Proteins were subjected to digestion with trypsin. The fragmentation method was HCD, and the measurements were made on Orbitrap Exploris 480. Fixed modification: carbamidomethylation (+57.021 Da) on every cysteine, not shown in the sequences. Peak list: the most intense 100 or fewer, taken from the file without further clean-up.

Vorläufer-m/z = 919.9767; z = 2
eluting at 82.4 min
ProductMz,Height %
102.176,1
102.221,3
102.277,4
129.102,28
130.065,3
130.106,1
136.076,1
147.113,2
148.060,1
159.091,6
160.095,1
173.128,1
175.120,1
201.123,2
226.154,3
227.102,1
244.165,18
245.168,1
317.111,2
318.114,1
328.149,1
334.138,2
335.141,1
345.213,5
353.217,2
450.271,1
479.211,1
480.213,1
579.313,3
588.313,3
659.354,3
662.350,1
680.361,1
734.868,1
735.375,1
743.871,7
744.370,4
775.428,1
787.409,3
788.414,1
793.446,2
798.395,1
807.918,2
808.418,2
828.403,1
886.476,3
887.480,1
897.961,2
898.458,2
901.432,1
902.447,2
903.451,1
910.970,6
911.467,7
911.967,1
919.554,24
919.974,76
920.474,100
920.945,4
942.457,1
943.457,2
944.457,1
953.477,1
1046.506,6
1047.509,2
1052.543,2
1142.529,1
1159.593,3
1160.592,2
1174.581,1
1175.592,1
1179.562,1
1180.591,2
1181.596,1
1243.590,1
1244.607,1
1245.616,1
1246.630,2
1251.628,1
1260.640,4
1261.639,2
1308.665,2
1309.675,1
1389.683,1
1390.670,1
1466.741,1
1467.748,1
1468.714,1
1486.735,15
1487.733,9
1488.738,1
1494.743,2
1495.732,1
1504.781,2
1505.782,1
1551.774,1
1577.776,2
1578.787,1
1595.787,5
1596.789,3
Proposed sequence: [Gln->pyro-Glu]-QLKPETLCVQAGWTPK
Chance of being right: 99%
Modified residues: cyclisation to pyroglutamate on the N-terminus
Monoisotopic mass: 1837.9397 Da
Mass error: -0.4 ppm
Matched intensity: 81%
Source protein: O-acetylhomoserine aminocarboxypropyltransferase/cysteine synthase (DWX27_17715, A0A3E4KQE8)
Location: 4-19
Residues whose order the peaks leave open: Q1-L2
Annotation:
147.113	y1+
244.165	y2+
345.213	y3+
588.313	y5+
659.354	y6+
787.409	y7+
886.476	y8+
1046.506	y9+
1159.593	y10+
1260.640	y11+
1389.683	y12+
1486.735	y13+
743.871	y13++
807.918	y14++
353.217	b3+
450.271	b4+
579.313	b5+
680.361	b6+
793.446	b7+
953.477	b8+
1052.543	b9+
1251.628	b11+
1308.665	b12+
1494.743	b13+
1595.787	b14+
798.395	b14++
129.102	y1-H2O+
226.154	y2-H2O+
1468.714	y13-H2O+
734.868	y13-H2O++
662.350	b6-H2O+
775.428	b7-H2O+
1577.776	b14-H2O+
1466.741	a13+
910.970	precursor-H2O++
919.974	precursor++
227.102	internal PE
328.149	internal PET
159.091	imm(W)
130.106	y1-H2O+ iso1
160.095	imm(W) iso1
245.168	y2+ iso1
735.375	y13-H2O++ iso1
744.370	y13++ iso1
788.414	y7+ iso1
808.418	y14++ iso1
887.480	y8+ iso1
911.467	precursor-H2O++ iso1
911.967	precursor-H2O++ iso2
920.474	precursor++ iso1
1047.509	y9+ iso1
1160.592	y10+ iso1
1261.639	y11+ iso1
1309.675	b12+ iso1
1467.748	a13+ iso1
1487.733	y13+ iso1
1488.738	y13+ iso2
1578.787	b14-H2O+ iso1
1596.789	b14+ iso1